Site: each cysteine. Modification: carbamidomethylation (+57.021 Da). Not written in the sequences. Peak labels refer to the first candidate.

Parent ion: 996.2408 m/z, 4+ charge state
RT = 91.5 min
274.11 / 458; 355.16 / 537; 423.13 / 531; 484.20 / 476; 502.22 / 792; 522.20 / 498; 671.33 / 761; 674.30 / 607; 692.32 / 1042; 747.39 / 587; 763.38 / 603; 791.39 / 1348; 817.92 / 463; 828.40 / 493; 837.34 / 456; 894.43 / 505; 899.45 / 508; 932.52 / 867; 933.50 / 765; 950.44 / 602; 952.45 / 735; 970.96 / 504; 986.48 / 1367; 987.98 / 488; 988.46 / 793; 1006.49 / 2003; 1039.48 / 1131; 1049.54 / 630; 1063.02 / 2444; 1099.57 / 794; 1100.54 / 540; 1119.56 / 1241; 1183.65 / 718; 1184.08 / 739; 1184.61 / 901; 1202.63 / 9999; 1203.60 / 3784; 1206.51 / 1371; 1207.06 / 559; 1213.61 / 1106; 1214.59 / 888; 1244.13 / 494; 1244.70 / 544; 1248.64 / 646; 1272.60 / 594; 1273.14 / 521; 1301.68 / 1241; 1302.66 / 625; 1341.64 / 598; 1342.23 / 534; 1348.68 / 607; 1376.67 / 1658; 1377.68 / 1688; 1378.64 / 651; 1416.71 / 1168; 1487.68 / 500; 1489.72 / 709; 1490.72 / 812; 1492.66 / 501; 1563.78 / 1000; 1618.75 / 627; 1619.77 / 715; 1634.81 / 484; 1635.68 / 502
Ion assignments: 952.45 -> y8; 1039.48 -> y9; 1487.68 -> y13; 970.96 -> b15^2; 1006.49 -> b16^2; 671.33 -> b16^3; 1063.02 -> b17^2; 1119.56 -> b18^2; 894.43 -> b22^3; 1273.14 -> y22-18^2; 1341.64 -> y23-18^2
Peptide call: EFYHEVHRPSHFLNFALLQEGEVYSADREDLYA
Confidence in the match: 90%
Modifications: none; Calculated mass: 3980.8758 Da; Mass error: +14.6 ppm; Bond coverage: 8 of 32; Protein match: Pre-mRNA-processing-splicing factor 8 (PRPF8, Q6P2Q9); Position in protein: 2303-2335; Precursor neutral mass: 3980.934 Da; Residues whose order the peaks leave open: E1-F15, Q19-E20, G21-E22, V23-Y24, A26-A33
Further peaks fit a co-eluting peptide: LGVCFDVPTASVTEIQEK, charge 2, m/z 997.02; its peaks: 692.32 -> b6; 747.39 -> y6; 791.39 -> b7; 1202.63 -> y11

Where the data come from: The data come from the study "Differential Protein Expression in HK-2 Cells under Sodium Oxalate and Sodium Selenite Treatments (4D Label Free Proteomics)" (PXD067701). The sample is from Homo sapiens. The sample: strain: HK-2; material: cells. Proteolysis: trypsin. How were the spectra acquired? On Q Exactive, using HCD.